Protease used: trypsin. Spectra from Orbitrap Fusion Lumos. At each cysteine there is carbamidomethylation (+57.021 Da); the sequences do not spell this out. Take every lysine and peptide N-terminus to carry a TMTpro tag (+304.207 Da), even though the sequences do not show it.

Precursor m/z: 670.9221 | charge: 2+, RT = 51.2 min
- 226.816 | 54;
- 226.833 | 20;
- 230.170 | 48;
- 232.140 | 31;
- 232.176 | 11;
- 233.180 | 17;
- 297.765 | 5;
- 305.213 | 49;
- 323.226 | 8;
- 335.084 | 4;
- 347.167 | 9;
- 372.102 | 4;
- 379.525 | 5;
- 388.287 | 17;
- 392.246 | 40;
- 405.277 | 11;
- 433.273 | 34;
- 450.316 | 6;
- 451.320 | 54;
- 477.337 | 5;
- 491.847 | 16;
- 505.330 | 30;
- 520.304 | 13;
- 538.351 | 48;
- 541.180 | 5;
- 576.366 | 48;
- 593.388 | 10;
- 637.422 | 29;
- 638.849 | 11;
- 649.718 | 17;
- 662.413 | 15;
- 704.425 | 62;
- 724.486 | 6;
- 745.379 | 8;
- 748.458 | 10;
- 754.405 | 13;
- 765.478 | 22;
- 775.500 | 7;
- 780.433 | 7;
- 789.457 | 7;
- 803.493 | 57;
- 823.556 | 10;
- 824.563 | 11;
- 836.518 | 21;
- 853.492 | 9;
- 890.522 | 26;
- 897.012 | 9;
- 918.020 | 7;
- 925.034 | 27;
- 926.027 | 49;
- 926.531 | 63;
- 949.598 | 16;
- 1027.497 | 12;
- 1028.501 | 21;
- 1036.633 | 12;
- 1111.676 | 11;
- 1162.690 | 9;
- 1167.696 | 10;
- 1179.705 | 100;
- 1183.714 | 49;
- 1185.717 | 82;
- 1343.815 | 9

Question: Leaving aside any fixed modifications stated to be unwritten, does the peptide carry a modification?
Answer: No, there is none to report.

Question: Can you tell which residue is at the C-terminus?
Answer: K, lysine.

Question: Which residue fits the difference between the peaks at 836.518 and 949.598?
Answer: A residue mass of 113.084, that of leucine or isoleucine (L/I), matches the observed gap of 113.080.

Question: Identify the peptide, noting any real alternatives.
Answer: SLAQVSK (confidence 0.99)

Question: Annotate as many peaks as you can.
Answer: 704.425: b4, 803.493: b5, 451.320: y1, 305.213: cleaved tag, 576.366: b3, 538.351: y2, 392.246: b1, 505.330: b2, 637.422: y3, 890.522: b6, 765.478: y4, 836.518: y5, 949.598: y6, 662.413: precursor-NH3++, 748.458: y4-NH3, 775.500: a5, 477.337: a2

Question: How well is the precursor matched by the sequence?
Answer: The calculated m/z comes out at 670.9233, for an error of -1.8 ppm.

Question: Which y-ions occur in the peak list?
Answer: y1, y2, y3, y4, y5 and y6.

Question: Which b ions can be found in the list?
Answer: b1, b2, b3, b4, b5 and b6.